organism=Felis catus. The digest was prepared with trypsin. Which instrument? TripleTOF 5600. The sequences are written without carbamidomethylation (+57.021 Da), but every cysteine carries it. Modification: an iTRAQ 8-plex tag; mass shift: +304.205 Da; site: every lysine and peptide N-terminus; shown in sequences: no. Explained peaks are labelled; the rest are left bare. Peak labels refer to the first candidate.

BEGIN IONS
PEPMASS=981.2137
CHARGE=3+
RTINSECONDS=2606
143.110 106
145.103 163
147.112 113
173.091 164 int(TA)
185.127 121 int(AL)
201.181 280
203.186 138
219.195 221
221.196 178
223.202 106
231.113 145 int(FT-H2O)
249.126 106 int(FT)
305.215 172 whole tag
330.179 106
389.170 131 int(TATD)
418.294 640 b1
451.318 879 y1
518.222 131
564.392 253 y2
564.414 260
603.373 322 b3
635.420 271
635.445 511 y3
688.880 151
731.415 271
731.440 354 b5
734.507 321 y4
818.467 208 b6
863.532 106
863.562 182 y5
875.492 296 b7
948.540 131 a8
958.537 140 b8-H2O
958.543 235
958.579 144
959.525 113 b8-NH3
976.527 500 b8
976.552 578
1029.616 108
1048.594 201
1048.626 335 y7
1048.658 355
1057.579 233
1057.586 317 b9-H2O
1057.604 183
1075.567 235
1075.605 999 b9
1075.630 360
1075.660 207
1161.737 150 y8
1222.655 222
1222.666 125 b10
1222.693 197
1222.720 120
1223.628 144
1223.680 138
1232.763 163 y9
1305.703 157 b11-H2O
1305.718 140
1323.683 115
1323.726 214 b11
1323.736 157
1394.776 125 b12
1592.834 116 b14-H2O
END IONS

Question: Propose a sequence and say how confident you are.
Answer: IGQGASGTVFTATDVALGQEVAIK
Assignment confidence: 99%

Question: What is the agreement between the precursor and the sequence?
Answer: Expected m/z 981.2200; deviation -6.4 ppm.

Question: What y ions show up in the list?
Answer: y1, y2, y3, y4, y5, y7, y8 and y9.

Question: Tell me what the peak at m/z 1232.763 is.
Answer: The annotation at m/z 1232.763 is y9, which stands for the last 9 residues (ALGQEVAIK), charge 1+.

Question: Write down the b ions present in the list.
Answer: b1, b3, b5, b6, b7, b8, b9, b10, b11 and b12.